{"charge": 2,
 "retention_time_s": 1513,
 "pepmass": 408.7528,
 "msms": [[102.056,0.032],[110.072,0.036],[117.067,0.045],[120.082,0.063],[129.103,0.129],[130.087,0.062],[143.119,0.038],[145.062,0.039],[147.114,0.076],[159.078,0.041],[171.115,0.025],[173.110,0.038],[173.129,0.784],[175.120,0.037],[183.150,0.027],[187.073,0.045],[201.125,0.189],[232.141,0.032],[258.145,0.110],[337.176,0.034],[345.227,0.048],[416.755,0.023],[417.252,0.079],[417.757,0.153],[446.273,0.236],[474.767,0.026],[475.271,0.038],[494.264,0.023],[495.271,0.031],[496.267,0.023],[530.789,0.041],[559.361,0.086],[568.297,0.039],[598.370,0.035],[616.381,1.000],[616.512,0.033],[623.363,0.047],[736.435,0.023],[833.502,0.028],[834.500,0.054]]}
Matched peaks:
y1 175.120
y2 232.141
y3 345.227
y4 446.273
y5 559.361
y6 616.381
b2 201.125
b3 258.145
y6-18 598.370
a2 173.129
internal-LG-28 143.119
internal-LG 171.115
Shortlist: {"SLGLTLGR": "almost certain"}
Elemental formula: C35H65N11O11; Precursor mass error: +5.6 ppm; Matched intensity: 66%; Cleavages seen: 6 of 7; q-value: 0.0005; Protein: Uncharacterized protein (C3Y92_20510, A0A4P6HS03); Residues whose order the peaks leave open: S1-L2

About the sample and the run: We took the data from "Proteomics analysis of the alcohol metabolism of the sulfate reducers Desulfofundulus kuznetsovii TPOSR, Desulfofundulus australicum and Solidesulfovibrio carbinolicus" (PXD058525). Conditions of this sample: material: cells; genotype: wild type; treatment: electron donor: methanol; dose: 20 mM; medium: sulfate basal medium with cobalt and vitamin B12; time: mid-exponential phase. Protease: trypsin. Tandem mass spectra were obtained on Orbitrap Exploris 480 by means of HCD fragmentation.